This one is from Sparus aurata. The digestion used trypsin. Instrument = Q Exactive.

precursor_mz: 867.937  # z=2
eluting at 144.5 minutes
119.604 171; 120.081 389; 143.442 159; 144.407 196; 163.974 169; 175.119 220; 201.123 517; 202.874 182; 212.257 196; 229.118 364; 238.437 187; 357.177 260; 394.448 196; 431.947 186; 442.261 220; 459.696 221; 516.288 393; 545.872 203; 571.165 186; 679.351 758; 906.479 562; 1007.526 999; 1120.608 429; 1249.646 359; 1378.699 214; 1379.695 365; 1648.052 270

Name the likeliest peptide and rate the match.
DLQEEITNLYNNIR
Confidence in the match: 0.99

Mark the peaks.
1007.526 (y8), 679.351 (y5), 906.479 (y7), 201.123 (a2), 1120.608 (y9), 516.288 (y4), 229.118 (b2), 1249.646 (y10), 357.177 (b3), 175.119 (y1), 1378.699 (y11)